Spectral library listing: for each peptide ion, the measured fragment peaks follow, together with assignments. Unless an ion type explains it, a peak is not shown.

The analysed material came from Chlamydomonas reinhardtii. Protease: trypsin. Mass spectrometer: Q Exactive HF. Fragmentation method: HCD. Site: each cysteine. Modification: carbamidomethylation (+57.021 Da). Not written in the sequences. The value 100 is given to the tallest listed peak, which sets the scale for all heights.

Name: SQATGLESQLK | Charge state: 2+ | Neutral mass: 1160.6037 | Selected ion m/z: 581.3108
101.071 [3] imm. Q
129.102 [5] y1-H2O
130.086 [3] y1-NH3
143.118 [3] internal GL-CO
147.113 [9] y1
171.112 [2] internal GL
173.092 [5] internal AT
188.103 [5] a2
198.087 [6] b2-H2O
199.071 [17] b2-NH3
216.098 [100] b2
243.134 [3] internal LE
260.197 [8] y2
270.108 [5] b3-NH3
287.135 [22] b3
300.156 [2] internal GLE
327.130 [3] internal ESQ-H2O
329.181 [2] internal SQL
345.139 [3] internal ESQ
370.244 [3] y3-H2O
371.229 [4] y3-NH3
388.254 [4] y3
401.204 [2] internal TGLE
464.756 [3] y9-H2O++
475.288 [20] y4
586.317 [2] y5-H2O
604.328 [13] y5
669.318 [3] b7-H2O
687.326 [3] b7
717.416 [6] y6
774.435 [25] y7
875.484 [25] y8
928.512 [6] y9-H2O
929.501 [4] y9-NH3
946.518 [40] y9
1057.549 [4] y10-NH3
Posterior probability: 0.99

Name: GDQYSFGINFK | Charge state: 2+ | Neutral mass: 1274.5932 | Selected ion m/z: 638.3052
101.071 [100] imm. Q
120.081 [42] imm. F
129.102 [20] y1-H2O
130.086 [12] y1-NH3
136.076 [38] imm. Y
143.118 [6] internal GI-CO
145.061 [18] a2
147.113 [27] y1
171.113 [6] internal GI
173.056 [51] b2
207.113 [8] internal SF-CO
234.124 [12] internal NF-CO
235.107 [8] internal SF
244.093 [13] internal DQ
262.118 [7] internal NF
264.134 [9] internal QY-CO
273.120 [7] a3
283.103 [9] b3-H2O
284.086 [5] b3-NH3
285.156 [13] internal GIN
292.129 [16] internal QY
294.181 [32] y2
301.114 [34] b3
391.198 [16] y3-NH3
408.224 [49] y3
432.224 [7] internal FGIN
521.309 [7] y4
543.276 [10] y9-H2O++
561.305 [5] y5-NH3
578.330 [41] y5
708.371 [8] y6-NH3
725.398 [31] y6
812.430 [49] y7
975.492 [21] y8
Posterior probability: 0.99